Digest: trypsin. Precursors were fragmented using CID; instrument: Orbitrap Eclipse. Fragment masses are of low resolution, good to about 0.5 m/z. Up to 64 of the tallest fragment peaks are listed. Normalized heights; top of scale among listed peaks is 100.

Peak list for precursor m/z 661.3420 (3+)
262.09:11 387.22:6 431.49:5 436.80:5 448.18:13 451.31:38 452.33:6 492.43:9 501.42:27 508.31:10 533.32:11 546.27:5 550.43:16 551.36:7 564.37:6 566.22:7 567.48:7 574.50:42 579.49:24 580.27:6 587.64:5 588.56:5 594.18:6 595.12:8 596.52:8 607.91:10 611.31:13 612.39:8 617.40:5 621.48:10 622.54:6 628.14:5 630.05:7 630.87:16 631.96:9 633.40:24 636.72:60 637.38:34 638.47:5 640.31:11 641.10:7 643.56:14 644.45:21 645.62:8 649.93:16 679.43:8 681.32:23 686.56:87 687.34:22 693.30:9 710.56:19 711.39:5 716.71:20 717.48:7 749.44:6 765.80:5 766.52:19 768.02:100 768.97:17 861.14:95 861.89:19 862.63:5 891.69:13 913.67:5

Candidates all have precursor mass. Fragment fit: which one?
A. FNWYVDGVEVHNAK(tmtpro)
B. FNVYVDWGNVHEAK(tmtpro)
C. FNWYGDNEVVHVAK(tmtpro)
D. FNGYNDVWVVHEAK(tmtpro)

A.

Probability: 99%
Peak annotations:
262.09 b(2)
448.18 b(3)
451.31 y(1)
452.33 y(1) M+1
501.42 y(6)++
574.50 y(12)+++
579.49 y(8)++
611.31 b(4)
636.72 y(9)++ or y(3)
686.56 y(10)++
693.30 b(5)-NH3
710.56 b(5)
711.39 b(5) M+1
766.52 b(13)++
768.02 y(11)++
861.14 y(12)++